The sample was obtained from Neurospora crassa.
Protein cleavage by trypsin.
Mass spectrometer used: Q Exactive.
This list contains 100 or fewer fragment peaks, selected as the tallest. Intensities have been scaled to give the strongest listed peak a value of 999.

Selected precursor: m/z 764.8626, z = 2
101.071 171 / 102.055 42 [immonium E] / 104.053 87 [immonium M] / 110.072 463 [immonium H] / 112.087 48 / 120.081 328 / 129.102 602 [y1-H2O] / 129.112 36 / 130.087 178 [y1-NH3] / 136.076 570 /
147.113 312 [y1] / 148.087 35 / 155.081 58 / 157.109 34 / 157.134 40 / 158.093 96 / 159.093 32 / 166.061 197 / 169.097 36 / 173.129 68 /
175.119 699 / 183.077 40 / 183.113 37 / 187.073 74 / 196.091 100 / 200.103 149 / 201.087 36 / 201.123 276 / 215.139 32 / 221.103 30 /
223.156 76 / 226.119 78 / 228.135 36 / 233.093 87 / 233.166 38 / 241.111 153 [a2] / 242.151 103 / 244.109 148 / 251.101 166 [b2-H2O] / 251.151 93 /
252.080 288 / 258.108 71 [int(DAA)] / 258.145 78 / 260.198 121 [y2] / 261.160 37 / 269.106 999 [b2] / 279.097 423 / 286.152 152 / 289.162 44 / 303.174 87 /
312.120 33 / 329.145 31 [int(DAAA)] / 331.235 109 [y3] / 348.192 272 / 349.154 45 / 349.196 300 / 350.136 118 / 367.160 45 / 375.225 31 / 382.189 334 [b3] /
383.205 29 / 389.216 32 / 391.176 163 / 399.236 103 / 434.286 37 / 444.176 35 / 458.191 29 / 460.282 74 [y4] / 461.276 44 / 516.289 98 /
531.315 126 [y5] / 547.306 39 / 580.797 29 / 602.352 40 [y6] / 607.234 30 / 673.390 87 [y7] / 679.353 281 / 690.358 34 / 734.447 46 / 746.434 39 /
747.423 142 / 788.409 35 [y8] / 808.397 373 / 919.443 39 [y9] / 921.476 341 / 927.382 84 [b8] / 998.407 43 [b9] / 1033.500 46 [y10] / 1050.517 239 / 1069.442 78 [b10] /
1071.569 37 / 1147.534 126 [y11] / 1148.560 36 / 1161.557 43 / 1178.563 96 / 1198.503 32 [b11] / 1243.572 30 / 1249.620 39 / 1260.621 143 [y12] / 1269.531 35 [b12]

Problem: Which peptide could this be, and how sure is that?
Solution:
1) MHLNNMDAAAEALK	99%

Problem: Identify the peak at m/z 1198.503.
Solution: m/z 1198.503 is assigned as b11, that is, the first 11 residues (MHLNNMDAAAE), charge 1+.

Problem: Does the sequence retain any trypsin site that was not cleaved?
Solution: No, none.

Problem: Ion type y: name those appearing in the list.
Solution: y1, y2, y3, y4, y5, y6, y7, y8, y9, y10, y11 and y12.